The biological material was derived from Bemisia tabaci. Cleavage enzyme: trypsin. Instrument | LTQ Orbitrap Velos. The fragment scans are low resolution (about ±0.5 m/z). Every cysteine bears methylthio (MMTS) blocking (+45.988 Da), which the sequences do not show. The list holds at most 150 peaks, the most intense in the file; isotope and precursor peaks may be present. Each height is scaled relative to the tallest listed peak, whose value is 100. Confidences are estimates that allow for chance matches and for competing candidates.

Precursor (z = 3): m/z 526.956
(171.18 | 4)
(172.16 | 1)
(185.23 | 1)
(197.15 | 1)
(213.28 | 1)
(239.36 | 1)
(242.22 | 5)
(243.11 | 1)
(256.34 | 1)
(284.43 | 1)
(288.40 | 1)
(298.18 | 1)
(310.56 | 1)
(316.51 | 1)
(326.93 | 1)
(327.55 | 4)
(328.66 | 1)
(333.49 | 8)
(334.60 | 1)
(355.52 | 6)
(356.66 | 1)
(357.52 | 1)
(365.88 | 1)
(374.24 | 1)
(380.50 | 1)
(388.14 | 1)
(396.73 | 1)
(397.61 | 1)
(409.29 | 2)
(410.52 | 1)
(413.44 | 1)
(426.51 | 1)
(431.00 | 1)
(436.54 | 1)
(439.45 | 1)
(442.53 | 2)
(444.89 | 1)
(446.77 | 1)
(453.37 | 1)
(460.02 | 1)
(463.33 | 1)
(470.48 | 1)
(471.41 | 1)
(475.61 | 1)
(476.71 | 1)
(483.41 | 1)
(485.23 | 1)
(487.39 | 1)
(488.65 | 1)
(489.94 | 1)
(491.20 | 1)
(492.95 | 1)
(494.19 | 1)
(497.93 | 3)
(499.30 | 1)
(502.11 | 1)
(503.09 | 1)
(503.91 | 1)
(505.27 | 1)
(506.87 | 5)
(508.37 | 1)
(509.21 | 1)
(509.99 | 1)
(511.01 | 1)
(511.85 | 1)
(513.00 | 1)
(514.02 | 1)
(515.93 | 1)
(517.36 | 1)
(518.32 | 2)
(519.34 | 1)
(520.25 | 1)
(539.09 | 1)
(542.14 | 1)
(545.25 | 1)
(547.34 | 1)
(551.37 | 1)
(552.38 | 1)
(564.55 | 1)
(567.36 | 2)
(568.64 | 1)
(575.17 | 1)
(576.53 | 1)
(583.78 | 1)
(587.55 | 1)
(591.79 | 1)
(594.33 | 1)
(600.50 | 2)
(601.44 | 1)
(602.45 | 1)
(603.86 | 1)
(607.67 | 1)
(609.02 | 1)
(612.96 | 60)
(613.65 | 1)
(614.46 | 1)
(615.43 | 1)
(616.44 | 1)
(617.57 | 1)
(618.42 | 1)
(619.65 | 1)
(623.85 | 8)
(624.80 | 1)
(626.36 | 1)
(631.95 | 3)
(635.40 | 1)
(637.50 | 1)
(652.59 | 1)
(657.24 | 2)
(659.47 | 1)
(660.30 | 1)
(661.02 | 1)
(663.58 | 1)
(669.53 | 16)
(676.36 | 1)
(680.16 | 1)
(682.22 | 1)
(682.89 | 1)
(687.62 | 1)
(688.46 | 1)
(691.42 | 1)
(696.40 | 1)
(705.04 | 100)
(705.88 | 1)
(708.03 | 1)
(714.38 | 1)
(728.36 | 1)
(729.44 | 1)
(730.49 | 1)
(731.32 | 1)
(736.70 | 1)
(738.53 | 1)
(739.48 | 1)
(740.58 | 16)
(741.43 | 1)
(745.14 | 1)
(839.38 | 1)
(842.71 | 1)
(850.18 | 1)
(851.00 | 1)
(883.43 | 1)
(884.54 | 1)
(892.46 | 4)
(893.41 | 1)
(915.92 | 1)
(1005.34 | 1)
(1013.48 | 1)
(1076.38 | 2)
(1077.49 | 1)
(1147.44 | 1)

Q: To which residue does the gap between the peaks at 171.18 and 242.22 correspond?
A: Observed difference: 71.04. Matching residue: alanine (A). Residue mass: 71.04.

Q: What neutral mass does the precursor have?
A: Mass (neutral) 1577.846 Da, computed as (m/z − 1.00728) × 3.

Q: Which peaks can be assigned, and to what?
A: 506.87 [y8++] | 612.96 [y10++] | 669.53 [y11++] | 705.04 [y12++] | 740.58 [y13++] | 171.18 [b2] | 242.22 [b3] | 623.85 [b12++] | 497.93 [y8-H2O++]

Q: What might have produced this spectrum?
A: VAALPDEPPKIDWK
ID confidence: 99%

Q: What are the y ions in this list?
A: y8, y10, y11, y12 and y13.

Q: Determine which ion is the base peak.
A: You are looking at y12++ at m/z 705.04, which corresponds to the last 12 residues (ALPDEPPKIDWK), charge 2+.